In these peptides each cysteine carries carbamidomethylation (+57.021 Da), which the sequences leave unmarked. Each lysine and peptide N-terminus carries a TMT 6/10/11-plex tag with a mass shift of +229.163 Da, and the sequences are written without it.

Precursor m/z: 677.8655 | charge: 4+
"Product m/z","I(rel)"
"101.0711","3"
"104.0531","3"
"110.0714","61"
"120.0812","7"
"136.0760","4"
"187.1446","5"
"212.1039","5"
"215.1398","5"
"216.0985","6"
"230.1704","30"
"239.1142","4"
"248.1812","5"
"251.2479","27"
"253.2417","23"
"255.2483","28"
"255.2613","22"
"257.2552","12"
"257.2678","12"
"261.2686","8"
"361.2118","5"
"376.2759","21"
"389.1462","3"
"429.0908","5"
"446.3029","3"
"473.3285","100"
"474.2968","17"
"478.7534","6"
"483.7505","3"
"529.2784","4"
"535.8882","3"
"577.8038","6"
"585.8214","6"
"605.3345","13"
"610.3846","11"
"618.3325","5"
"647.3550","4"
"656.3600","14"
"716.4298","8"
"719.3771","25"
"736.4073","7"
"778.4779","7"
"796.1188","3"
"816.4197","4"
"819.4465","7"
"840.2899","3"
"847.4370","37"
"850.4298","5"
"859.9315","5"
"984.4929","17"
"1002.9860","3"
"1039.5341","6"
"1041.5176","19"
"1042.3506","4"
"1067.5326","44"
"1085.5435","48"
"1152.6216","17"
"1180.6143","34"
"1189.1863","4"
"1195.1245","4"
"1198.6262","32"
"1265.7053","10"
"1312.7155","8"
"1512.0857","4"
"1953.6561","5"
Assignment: MLMNQHTLIFDGSVNPAHPK [secure, 99%]
Modified residues: only the fixed ones; Formula: C115[13C]8H196N30[15N]2O32S2; Monoisotopic mass: 2707.4344 Da; Precursor error: -0.6 ppm; Backbone bonds with an ion: 13 of 19; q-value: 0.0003
Assignments:
| m/z | ion |
|---|---|
| 376.28 | y1 |
| 473.33 | y2 |
| 610.38 | y3 |
| 778.48 | y5 |
| 361.21 | b1 |
| 474.30 | b2 |
| 605.33 | b3 |
| 719.38 | b4 |
| 847.44 | b5 |
| 984.49 | b6 |
| 1085.54 | b7 |
| 1198.63 | b8 |
| 656.36 | b9^2 |
| 483.75 | b6-H2O^2 |
| 1067.53 | b7-H2O |
| 1180.61 | b8-H2O |
| 647.36 | b9-H2O^2 |
| 850.43 | b13-H2O^2 |
| 1041.52 | b17-NH3^2 |
| 446.30 | a2 |
| 819.45 | a5 |
| 187.14 | internal-TL-CO |
| 212.10 | internal-NP |
| 215.14 | internal-TL |
| 239.11 | internal-HT |
| 101.07 | Imm-Q |
| 104.05 | Imm-M |
| 110.07 | Imm-H |
| 120.08 | Imm-F |
| 230.17 | intact tag |

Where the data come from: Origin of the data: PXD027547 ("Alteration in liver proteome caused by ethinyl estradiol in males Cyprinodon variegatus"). The origin of the sample is Cyprinodon variegatus. Digested with trypsin. Instrument | LTQ Orbitrap Elite.